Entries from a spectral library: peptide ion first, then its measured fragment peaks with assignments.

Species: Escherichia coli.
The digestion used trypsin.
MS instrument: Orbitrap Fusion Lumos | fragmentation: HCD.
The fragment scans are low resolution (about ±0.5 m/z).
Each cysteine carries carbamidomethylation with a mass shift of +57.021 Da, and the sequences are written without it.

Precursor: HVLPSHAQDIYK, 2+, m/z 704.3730
-----
[332.26, 100] (b3-H2O)
[209.14, 91] (a2)
[237.19, 78] (b2)
[129.18, 75] (y1-H2O)
[493.39, 54] (b9 2+)
[1058.57, 48] (y9)
[749.39, 36]
[147.22, 35] (y1)
[227.27, 30]
[356.19, 28]
[333.32, 26]
[478.24, 26]
[834.41, 26]
[372.15, 25]
[110.21, 24]
[350.32, 24] (b3)
[1171.65, 24] (y10)
[636.42, 24]
[445.22, 23]
[175.22, 23]
[687.40, 22]
[197.17, 22]
[1059.60, 22] (y9 M+1)
[800.13, 21]
[130.09, 20]
[272.17, 19]
[444.30, 19]
[962.49, 18]
[310.25, 18] (y2)
[750.28, 18]
[591.32, 18]
[349.32, 18]
[558.31, 18]
[186.23, 17]
[243.25, 17]
[344.17, 17]
[719.37, 16]
[301.25, 16]
[427.30, 16]
[251.21, 15]
[266.21, 15]
[550.31, 14]
[686.47, 14]
[1172.68, 14] (y10 M+1)
[511.35, 14]
[199.25, 13]
[874.52, 13] (y7)
[530.31, 13]
[136.12, 13] (Y immonium)
[835.35, 13]
[403.27, 13]
[201.17, 13]
[230.11, 12]
[862.56, 12]
[737.44, 12] (y6)
[961.51, 12] (y8)
[720.29, 12]
[640.35, 12]
[374.22, 12]
[661.57, 12]
[303.25, 12]
[721.39, 12]
[327.24, 12]
[576.34, 11]
-----
Probability: 0.99

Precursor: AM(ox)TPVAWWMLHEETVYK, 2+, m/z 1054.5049
-----
[169.18, 100]
[219.17, 94] (b2)
[138.06, 90]
[268.24, 86]
[136.13, 85] (Y immonium)
[310.24, 81] (y2)
[599.36, 81]
[197.19, 70]
[905.54, 61] (y7)
[129.15, 49] (y1-H2O)
[152.10, 48]
[147.19, 45] (y1)
[170.12, 43]
[175.13, 43]
[320.17, 40] (b3)
[1298.75, 39]
[312.17, 38]
[202.11, 38]
[188.19, 38]
[256.16, 37]
[640.36, 36]
[130.16, 35]
[426.23, 34]
[454.30, 33]
[280.22, 32]
[1299.74, 32]
[203.16, 31]
[159.07, 30] (W immonium)
[510.27, 29] (y4)
[298.21, 29]
[906.51, 29] (y7 M+1)
[369.20, 29]
[600.35, 29]
[691.38, 28]
[1018.57, 28] (y8)
[373.21, 27]
[768.38, 27] (y6)
[826.50, 27]
[569.29, 27] (b6-H2O)
[199.14, 26]
[155.08, 26]
[330.16, 26]
[267.15, 26]
[1150.60, 25]
[511.33, 25]
[1335.73, 25] (y10)
[505.41, 25]
[498.28, 25] (b5-H2O)
[998.68, 25]
[1149.62, 24] (y9)
[596.29, 24]
[1336.65, 24] (y10 M+1)
[251.21, 24]
[1019.61, 24]
[258.14, 24]
[409.33, 23] (y3)
[568.26, 23]
[681.59, 22]
[479.34, 22]
[360.23, 22]
[210.19, 22]
[292.28, 22] (y2-H2O or a3)
[444.30, 22]
[639.38, 22] (y5)
-----
Probability: 0.99